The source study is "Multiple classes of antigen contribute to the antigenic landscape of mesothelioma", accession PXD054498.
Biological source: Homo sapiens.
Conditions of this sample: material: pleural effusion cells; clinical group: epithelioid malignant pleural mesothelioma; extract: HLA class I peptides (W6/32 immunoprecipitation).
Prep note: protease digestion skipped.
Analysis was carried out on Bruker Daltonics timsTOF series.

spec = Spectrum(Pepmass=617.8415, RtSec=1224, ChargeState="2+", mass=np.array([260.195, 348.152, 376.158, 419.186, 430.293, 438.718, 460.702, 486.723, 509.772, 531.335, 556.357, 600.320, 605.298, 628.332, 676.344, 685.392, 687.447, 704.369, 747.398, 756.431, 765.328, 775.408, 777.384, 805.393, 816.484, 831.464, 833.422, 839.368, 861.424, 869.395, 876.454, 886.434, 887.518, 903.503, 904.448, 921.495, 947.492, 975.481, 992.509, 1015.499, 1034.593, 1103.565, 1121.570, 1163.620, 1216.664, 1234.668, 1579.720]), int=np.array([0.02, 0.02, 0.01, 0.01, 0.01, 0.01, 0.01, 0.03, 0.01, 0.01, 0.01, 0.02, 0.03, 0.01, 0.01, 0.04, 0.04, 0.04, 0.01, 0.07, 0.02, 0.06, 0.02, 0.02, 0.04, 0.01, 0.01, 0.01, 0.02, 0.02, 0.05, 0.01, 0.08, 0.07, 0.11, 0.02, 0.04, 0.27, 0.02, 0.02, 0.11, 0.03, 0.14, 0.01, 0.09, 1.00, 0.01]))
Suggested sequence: AEFAERTVAKL (0.99)
Cleavages seen: 10 of 10
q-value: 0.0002
Protein match: Tropomyosin alpha-4 chain (TPM4, P67936)
Measured neutral mass: 1233.668 Da
Labelled peaks: 260.195: y2, 348.152: b3, 419.186: b4, 430.293: y4, 531.335: y5, 687.447: y6, 777.384: a7, 805.393: b7, 816.484: y7, 876.454: a8, 886.434: b8-H2O, 887.518: y8, 904.448: b8, 947.492: a9, 975.481: b9, 1034.593: y9, 1103.565: b10, 1163.620: y10, 1234.668: precursor